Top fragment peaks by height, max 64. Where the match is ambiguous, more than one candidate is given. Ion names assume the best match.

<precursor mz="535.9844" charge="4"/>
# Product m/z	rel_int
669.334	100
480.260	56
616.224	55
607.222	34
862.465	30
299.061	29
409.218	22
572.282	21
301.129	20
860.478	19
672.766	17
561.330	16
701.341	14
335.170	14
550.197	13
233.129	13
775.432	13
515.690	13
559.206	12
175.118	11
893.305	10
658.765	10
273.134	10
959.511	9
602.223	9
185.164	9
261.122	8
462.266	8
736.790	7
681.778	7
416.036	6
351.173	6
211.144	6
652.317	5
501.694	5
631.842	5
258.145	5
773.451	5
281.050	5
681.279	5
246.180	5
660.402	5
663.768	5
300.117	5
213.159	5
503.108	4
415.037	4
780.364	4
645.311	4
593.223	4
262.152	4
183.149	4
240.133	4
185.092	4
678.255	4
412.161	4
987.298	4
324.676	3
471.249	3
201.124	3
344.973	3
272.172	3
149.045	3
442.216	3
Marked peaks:
175.12  y1 +R
262.15  y2 +S
409.22  y3 +F
572.28  y4 +Y
669.33  y5 +P
335.17  y5 2+
301.13  b2 +HY
893.31  b7
515.69  b8 2+ +H
559.21  b9 2+ +S
616.22  b10 2+ +N
672.77  b11 2+ +L
736.79  b12 2+ +Q
652.32  y5-NH3
780.36  y6-NH3
412.16  b3-H2O
550.20  b9-H2O 2+
607.22  b10-H2O 2+
663.77  b11-H2O 2+
273.13  a2
233.13  internal PY-CO
261.12  internal PY
Call: HYEC[Carbamidomethyl]STDHSNLQPYFSR
Confidence: 99%
Modified residues: carbamidomethylation on C4
Formula: C92H129N27O31S
Calculated monoisotopic mass: 2139.9069 Da
Matched intensity: 53%
Bond coverage: 11 of 16
Stretches of unproven order: H1-Y2, E3-D7
Further peaks fit a co-eluting peptide: LPSDVVTSVR [z=2] - b2 211.14, y4 462.27, y6 660.40, y7 775.43, y8 862.47, y9 959.51

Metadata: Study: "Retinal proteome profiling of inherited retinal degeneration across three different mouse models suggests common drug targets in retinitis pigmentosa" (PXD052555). Organism: Mus musculus. Sample details: material: retina; genotype: Pde6b rd10 homozygous; health: retinitis pigmentosa model; time: postnatal day 38; setting: dark rearing to postnatal day 28, then cyclic light rearing for 9 days; sex: female. Digestion of the proteins employed trypsin. Measured on Q Exactive (HCD).